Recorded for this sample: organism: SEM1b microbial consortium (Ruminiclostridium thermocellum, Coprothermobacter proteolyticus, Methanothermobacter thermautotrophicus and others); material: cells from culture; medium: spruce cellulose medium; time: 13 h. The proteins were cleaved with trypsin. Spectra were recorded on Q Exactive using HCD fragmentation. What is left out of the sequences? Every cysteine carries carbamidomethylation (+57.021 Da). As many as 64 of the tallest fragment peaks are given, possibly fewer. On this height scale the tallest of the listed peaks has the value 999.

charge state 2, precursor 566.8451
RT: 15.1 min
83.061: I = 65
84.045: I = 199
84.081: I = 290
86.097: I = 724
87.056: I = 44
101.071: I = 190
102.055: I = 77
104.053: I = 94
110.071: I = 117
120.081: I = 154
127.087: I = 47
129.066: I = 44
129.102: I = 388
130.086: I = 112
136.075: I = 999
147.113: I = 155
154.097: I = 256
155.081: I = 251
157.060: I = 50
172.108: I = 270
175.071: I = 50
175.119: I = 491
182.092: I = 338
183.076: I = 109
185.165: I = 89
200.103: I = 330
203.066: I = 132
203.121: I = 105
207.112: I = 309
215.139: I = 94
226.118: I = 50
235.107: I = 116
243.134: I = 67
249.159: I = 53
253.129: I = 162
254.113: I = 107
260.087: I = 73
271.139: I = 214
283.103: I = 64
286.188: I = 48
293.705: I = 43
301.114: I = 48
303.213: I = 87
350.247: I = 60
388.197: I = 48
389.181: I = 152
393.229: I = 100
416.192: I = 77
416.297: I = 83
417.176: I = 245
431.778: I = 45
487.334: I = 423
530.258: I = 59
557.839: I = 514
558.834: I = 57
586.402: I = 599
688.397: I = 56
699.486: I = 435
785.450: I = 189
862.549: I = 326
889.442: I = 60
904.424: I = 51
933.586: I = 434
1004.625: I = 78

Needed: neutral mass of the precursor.
The value is 1131.676 Da, the product of (m/z − 1.00728) and 2.

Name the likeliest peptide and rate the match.
QAAYLVAIKR
Reliability: 99%
Close rivals: none

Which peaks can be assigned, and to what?
175.119 y1 | 303.213 y2 | 416.297 y3 | 487.334 y4 | 586.402 y5 | 293.705 y5^2 | 699.486 y6 | 350.247 y6^2 | 862.549 y7 | 431.778 y7^2 | 933.586 y8 | 1004.625 y9 | 200.103 b2 | 271.139 b3 | 286.188 y2-17 | 182.092 b2-18 | 183.076 b2-17 | 253.129 b3-18 | 254.113 b3-17 | 416.192 b4-18 | 417.176 b4-17 | 530.258 b5-17 | 101.071 a1 | 172.108 a2 | 557.839 prec-18^2 | 207.112 int. AY-28 | 235.107 int. AY | 84.045 imm. Q-17 | 84.081 imm. K-17 | 86.097 imm. L/I | 136.075 imm. Y